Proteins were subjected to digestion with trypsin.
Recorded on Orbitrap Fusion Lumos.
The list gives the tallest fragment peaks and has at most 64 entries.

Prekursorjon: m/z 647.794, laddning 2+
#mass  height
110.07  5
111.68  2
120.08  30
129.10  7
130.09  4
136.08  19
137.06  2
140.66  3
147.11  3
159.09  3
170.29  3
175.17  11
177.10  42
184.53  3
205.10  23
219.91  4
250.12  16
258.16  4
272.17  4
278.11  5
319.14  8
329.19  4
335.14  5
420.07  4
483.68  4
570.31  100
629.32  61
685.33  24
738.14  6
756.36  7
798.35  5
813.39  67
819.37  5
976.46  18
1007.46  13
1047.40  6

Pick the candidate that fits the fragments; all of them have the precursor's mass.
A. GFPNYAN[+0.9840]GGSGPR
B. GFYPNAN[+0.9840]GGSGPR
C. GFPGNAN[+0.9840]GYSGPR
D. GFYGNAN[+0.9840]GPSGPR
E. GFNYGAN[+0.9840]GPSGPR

Choose E, GFNYGAN[+0.9840]GPSGPR. Matched b and y ions by option: 3 for A, 3 for B, 3 for C, 6 for D and 9 for E.

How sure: 99%
Annotated peaks: {"570.31": "y6", "813.39": "y9", "177.10": "a2", "120.08": "F immonium", "685.33": "y7", "205.10": "b2", "136.08": "Y immonium", "976.46": "y10", "250.12": "int(NY-28)", "319.14": "b3", "756.36": "y8", "278.11": "int(NY)", "272.17": "y2", "329.19": "y3"}